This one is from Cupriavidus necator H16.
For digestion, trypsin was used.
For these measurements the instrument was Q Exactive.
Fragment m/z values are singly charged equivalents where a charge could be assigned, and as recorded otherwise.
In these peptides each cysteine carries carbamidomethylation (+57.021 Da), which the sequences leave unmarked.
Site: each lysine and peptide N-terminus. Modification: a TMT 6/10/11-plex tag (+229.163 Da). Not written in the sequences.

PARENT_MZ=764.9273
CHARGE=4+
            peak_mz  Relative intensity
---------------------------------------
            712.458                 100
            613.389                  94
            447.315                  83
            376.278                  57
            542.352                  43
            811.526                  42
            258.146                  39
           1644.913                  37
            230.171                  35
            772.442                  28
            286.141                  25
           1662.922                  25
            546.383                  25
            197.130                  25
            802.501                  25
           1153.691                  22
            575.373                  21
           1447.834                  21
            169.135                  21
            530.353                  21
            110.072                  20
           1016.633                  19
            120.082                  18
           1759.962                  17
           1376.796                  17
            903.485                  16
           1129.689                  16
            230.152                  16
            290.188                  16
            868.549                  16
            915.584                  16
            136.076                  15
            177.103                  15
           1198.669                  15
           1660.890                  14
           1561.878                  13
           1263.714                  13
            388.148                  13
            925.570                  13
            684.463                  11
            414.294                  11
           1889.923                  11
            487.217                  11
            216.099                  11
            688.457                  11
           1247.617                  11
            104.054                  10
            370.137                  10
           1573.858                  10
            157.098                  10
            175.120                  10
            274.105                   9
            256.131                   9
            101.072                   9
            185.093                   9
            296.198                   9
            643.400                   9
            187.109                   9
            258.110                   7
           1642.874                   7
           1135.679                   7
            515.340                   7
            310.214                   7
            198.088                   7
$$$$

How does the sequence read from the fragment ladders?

Taking the precursor at m/z 764.9273 with its charge of 4+, we get a neutral mass of 3055.680 Da.

y series (read from the C-terminus; start 19.018, water plus a proton):
y1 376.278: +357.260 = K(+229.16)
y2 447.315: +71.037 = A
y3 575.373: +128.058 = Q
y4 688.457: +113.084 = L/I
y5 802.501: +114.044 = N
y6 915.584: +113.083 = L/I
y7 1016.633: +101.049 = T
y8 1153.691: +137.058 = H
y 1573.858: +420.167 = residues left unassigned
y 1660.890: +87.032 = S
y 1759.962: +99.072 = V
Between the last y ion and the whole peptide (MH+): 1296.73 = residues left unassigned

Here is the b series, read from the N-terminus and starting from a proton (1.007):
b2 414.294: +413.287 = possibly A + L/I, after taking off the terminal +229.16
b3 542.352: +128.058 = Q
b4 613.389: +71.037 = A
b5 712.458: +99.069 = V
b6 811.526: +99.068 = V
b7 868.549: +57.023 = G
b8 925.570: +57.021 = G
b 1198.669: +273.099 = possibly C(+57.02) + L/I, or S + W

Joining the ladders at b 1198.669 and y 1759.962: 99.06 = V

Together the steps give [413.287 Da]QAVVGG[273.099 Da]VVS[420.167 Da]HTLNLQAK, with each open stretch written as its mass. L stands for leucine or isoleucine, which have the same mass.

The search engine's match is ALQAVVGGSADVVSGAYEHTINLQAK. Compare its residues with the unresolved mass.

413.287 Da is (+229.16)-AL, whose residues add up to 413.284.
273.099 Da is SAD, whose residues add up to 273.096.
420.167 Da is GAYE, whose residues add up to 420.164.
Calculated mass 3055.671 Da; observed 3055.680 Da.

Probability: 99%
Fragment assignments: {"y1+": 376.278, "y2+": 447.315, "y3+": 575.373, "y4+": 688.457, "y5+": 802.501, "y6+": 915.584, "y7+": 1016.633, "y8+": 1153.691, "y12+": 1573.858, "y13+": 1660.890, "y14+": 1759.962, "b2+": 414.294, "b3+": 542.352, "b4+": 613.389, "b5+": 712.458, "b6+": 811.526, "b7+": 868.549, "b8+": 925.570, "b11+": 1198.669, "y8-H2O+": 1135.679, "y13-H2O+": 1642.874, "a5+": 684.463, "int. VG": 157.098, "int. VS": 187.109, "int. GSA-H2O": 198.088, "int. GSA": 216.099, "int. SAD": 274.105, "int. ADV": 286.141, "imm(Q)": 101.072, "imm(H)": 110.072, "imm(Y)": 136.076, "tag ion": 230.171}